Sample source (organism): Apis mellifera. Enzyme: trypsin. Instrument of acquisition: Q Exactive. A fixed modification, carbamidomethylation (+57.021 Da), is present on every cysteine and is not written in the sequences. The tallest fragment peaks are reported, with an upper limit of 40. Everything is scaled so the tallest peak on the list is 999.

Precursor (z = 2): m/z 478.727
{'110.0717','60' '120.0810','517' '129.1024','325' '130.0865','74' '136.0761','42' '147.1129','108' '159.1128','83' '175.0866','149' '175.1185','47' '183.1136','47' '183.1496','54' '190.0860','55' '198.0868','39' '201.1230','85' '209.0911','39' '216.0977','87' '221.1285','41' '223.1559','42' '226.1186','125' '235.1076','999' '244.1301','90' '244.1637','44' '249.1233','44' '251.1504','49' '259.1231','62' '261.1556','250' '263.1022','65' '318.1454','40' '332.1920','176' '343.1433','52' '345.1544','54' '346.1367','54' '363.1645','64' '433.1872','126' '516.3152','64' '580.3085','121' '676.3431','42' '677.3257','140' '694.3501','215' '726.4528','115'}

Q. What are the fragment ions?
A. 147.1129 y1 | 261.1556 y2 | 332.1920 y3 | 580.3085 y5 | 694.3501 y6 | 263.1022 b2 | 129.1024 y1-H2O | 130.0865 y1-NH3 | 244.1301 y2-NH3 | 676.3431 y6-H2O | 677.3257 y6-NH3 | 235.1076 a2 | 198.0868 int NT-H2O | 216.0977 int NT | 221.1285 int TF-CO | 249.1233 int TF | 345.1544 int FNT-H2O | 363.1645 int FNT | 120.0810 imm. F

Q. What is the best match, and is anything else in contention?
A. DFNTFANK
Conf.: high, 99%

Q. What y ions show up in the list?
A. y1, y2, y3, y5 and y6.

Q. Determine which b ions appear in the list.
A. b2.

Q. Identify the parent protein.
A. Cytochrome P450 (CYP6AQ1, F1DPP0), residues 103 to 110; number of other genes with the same peptide: 1.

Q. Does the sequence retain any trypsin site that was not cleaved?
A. None.